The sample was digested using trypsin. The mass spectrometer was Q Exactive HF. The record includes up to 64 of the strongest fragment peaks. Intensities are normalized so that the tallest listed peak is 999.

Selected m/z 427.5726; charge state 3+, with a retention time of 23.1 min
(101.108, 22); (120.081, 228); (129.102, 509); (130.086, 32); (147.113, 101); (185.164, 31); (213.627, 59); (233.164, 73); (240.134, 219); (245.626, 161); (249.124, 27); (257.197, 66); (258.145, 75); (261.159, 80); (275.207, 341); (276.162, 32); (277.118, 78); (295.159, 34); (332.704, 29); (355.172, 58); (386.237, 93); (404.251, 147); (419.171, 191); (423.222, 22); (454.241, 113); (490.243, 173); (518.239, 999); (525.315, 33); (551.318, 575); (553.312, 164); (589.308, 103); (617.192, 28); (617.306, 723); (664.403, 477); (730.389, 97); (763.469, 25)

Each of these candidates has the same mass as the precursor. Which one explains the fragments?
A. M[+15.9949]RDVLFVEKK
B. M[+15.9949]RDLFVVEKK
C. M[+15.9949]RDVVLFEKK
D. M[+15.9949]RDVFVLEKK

Option C.

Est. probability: 0.99
Fragment assignments:
147.113 → y1
275.207 → y2
404.251 → y3
551.318 → y4
276.162 → y4^2+
664.403 → y5
332.704 → y5^2+
763.469 → y6
419.171 → b3
518.239 → b4
617.306 → b5
730.389 → b6
129.102 → y1-H2O
130.086 → y1-NH3
257.197 → y2-H2O
386.237 → y3-H2O
355.172 → b3-CH4SO
454.241 → b4-CH4SO
553.312 → b5-CH4SO
490.243 → a4
589.308 → a5
233.164 → internal LF-CO
240.134 → internal EK-H2O
249.124 → internal FE-CO
258.145 → internal EK
261.159 → internal LF
277.118 → internal FE
101.108 → imm(K)
120.081 → imm(F)